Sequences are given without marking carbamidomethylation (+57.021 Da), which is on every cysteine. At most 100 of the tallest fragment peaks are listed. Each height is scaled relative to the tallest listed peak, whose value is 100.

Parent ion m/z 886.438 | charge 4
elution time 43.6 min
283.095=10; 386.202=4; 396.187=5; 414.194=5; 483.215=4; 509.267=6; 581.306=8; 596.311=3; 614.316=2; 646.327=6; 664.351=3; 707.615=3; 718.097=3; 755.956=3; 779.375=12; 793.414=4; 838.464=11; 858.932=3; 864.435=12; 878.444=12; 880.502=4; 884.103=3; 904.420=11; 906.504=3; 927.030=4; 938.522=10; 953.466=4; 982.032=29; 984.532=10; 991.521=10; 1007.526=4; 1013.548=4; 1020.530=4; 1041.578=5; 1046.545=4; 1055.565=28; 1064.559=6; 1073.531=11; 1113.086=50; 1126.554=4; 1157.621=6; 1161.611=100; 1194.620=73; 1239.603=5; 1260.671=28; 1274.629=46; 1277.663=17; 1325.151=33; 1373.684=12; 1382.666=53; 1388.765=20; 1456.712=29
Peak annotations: 414.194: b5-18 | 509.267: y5 | 581.306: y11(2+) | 614.316: b7-18 | 646.327: y6 | 793.414: y7 | 838.464: y16(2+) | 864.435: y8 | 938.522: y18(2+) | 982.032: y19(2+) | 1046.545: y10-18 | 1055.565: y20(2+) | 1064.559: y10 | 1113.086: y21(2+) | 1161.611: y11 | 1194.620: y22(2+) | 1260.671: y12 | 1274.629: y23(2+) | 1325.151: y24(2+) | 1373.684: y25-18(2+) | 1382.666: y25(2+) | 1388.765: y13
Likeliest peptide: GSSSISLFDTCYDFSSLSTVKVPTVAFHFTGGK - high, 99%
Calculated mass: 3541.7075 Da | Bonds covered: 17 of 32 | Observed mass: 3541.723 Da | Stretches of unproven order: G1-F8, S16-L17, S18-V20, T24-V25, F29-K33

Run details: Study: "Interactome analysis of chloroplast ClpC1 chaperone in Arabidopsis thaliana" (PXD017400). Sample from Arabidopsis thaliana. The sample: material: rosette leaf, StrepTactin affinity eluate. Cleavage enzyme: trypsin. The mass spectrometer used for acquisition was Q Exactive.